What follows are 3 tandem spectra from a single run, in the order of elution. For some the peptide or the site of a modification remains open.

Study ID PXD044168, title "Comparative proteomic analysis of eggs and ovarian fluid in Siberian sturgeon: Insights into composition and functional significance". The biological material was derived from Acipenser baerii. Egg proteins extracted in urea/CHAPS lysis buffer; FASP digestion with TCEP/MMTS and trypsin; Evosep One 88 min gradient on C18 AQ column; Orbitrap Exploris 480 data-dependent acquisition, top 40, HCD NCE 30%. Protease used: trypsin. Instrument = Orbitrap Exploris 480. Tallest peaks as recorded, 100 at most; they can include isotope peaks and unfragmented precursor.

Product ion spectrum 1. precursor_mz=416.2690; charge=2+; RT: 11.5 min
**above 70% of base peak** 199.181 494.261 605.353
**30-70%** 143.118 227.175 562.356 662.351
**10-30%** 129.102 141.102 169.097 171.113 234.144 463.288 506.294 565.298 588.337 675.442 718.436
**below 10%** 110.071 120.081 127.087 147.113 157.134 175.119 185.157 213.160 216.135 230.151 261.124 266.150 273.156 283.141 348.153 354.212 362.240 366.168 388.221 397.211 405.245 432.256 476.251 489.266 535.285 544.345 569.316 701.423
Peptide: IIVTK[Carbamyl]SK
How sure: fairly high, 90%
Modified residues: carbamylation on K5; Calculated mass: 830.5226 Da; Mass error: +1.1 ppm; Measured neutral mass: 830.523 Da; Residues the ladder does not order: none
Annotated peaks: a2 (199.181), y5 (605.353), b2 (227.175), y2 (234.144), y4 (506.294), y5-NH3 (588.337), y1-H2O (129.102), y6 (718.436), y3 (405.245), y4-NH3 (489.266), y1 (147.113), y2-H2O (216.135), y6-NH3 (701.423), y3-NH3 (388.221), int(IV) (213.160), int(TK[Carbamyl]) (273.156)

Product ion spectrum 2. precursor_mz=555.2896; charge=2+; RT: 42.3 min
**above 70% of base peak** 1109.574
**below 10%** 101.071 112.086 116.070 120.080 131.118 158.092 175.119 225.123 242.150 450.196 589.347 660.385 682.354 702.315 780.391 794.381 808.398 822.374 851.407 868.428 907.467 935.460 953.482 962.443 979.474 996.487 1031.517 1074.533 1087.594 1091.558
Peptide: IQADAVMALR, carrying a sodium ion in place of a proton (+21.982 Da) at an undetermined site
How sure: fairly high, 90%
Measured neutral mass: 1108.565 Da
Annotated peaks: p (1109.574), y1 (175.119), a9 (907.467), y6 (660.385), y8-NH3 (851.407), b4 (450.196), b9 (935.460), y9 (996.487), y9-NH3 (979.474), b8 (822.374), b2 (242.150), y8 (868.428), a8 (794.381), y5 (589.347), Imm-Q (101.071), Imm-R-NH3 (112.086), b2-NH3 (225.123), y1-NH3 (158.092)

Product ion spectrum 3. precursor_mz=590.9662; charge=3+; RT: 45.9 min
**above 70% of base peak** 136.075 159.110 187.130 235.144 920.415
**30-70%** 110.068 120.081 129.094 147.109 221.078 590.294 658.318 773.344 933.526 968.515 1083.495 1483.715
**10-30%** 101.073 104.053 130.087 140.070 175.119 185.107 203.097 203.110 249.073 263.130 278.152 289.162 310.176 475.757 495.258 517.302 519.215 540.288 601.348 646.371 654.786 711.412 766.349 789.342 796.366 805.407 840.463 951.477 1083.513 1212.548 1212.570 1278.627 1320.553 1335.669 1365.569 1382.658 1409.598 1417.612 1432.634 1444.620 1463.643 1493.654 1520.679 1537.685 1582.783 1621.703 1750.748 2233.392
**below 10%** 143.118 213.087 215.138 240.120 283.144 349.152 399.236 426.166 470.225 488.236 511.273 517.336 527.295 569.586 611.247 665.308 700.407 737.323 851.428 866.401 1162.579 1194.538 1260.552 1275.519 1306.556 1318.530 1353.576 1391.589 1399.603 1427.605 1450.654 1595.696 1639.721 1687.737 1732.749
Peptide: SVVTGIEMFHQHLDR isolated at M+2
How sure: medium, 65%
Measured neutral mass: 1769.877 Da (M+2 peak)
Annotated peaks: a2 (159.110), p+++ (590.294), y12 (1483.715), Imm-F (120.081), Imm-H (110.068), y11 (1382.658), y6 (805.407), y13 (1582.783), y1 (175.119), y9 (1212.548), b11-NH3 (1212.570), Imm-M (104.053), y8 (1083.513), y4 (540.288), y9-H2O (1194.538)